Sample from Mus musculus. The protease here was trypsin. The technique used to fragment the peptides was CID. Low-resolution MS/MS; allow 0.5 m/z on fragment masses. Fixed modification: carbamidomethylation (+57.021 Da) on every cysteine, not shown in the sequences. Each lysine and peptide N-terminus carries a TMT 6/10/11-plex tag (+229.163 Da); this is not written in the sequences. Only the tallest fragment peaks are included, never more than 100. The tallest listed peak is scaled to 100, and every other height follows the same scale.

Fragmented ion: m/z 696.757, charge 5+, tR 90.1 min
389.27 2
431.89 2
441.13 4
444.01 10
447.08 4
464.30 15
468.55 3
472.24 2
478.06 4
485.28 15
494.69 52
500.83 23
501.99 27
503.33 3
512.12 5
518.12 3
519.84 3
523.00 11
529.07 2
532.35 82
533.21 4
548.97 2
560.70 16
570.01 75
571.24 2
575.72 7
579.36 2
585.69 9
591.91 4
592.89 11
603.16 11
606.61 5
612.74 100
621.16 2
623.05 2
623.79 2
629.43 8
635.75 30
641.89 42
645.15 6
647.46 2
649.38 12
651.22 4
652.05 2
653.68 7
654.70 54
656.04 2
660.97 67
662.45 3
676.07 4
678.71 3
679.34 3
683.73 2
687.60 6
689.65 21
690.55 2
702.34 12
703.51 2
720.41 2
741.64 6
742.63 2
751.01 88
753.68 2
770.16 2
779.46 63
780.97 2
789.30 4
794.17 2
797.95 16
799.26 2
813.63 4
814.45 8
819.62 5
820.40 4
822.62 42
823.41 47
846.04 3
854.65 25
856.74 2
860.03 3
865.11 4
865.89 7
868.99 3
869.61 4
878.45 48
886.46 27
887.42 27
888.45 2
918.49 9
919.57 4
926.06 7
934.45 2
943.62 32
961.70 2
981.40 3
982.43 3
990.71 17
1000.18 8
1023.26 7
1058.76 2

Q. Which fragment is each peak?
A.
751.01: y14++
570.01: y10++
660.97: b15+++
779.46: y15++
641.89: b14+++
943.62: y18++ or b6+
886.46: y8+
854.65: b12++
990.71: b15++
797.95: b11++
702.34: y13++
592.89: b8++
444.01: y8++
918.49: b13++
1000.18: y19++
814.45: b5+

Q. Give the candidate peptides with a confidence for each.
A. RGEIEELQHCLLQSGPPPADHPEAAETLR
Reliability: 99%
Other candidates: none in contention

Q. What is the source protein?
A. CAP-Gly domain-containing linker protein 2 (Clip2, Q9Z0H8), residues 517 to 545; the same sequence is also encoded elsewhere (other genes: 1).

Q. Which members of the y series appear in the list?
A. y8, y10, y13, y14, y15 and y19.

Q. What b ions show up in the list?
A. b5, b8, b11, b12, b13, b14 and b15.

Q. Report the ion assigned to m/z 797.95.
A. That's b11++ at m/z 797.95, in other words the first 11 residues (RGEIEELQHCL), charge 2+.